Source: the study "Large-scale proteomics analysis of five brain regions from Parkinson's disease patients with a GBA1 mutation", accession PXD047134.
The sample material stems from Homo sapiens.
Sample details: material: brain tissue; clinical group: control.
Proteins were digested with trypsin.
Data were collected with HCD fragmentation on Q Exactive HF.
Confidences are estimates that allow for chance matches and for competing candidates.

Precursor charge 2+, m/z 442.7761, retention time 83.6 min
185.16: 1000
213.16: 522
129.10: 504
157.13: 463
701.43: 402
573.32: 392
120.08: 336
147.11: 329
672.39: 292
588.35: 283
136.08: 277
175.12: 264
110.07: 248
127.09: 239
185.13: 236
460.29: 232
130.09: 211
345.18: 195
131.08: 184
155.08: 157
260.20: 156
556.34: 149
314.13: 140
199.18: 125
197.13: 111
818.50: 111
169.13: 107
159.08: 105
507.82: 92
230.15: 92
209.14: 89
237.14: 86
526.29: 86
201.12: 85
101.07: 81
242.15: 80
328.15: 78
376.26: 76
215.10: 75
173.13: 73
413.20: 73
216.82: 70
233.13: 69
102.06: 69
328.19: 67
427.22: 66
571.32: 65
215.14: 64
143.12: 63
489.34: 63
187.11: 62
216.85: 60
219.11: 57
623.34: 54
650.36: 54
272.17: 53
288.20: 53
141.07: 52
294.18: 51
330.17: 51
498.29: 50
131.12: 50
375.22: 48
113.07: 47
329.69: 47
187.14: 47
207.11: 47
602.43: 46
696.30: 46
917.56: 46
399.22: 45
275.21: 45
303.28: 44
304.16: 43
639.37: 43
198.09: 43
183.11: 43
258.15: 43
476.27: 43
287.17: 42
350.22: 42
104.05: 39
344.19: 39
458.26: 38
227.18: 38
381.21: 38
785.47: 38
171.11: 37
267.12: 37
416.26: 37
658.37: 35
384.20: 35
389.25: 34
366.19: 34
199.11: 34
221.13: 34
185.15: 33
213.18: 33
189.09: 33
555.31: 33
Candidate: VIVPTDIK 0.99
Formula: C41H73N9O12; Error: -0.3 ppm; Explained intensity: 35%; Bond coverage: 7 of 7; Protein's organism: Homo sapiens; Stretches of unproven order: none
Fragment matches:
y1-H2O	129.10
y1-NH3	130.09
y1	147.11
a2	185.16
b2	213.16
y2	260.20
y5^2+	287.17
PTD internal	314.13
y6-NH3^2+	328.19
TDI internal	330.17
y3	375.22
VPTD internal	413.20
PTDI internal	427.22
y4-H2O	458.26
y4	476.27
y5-H2O	555.31
y5	573.32
y6	672.39
y7	785.47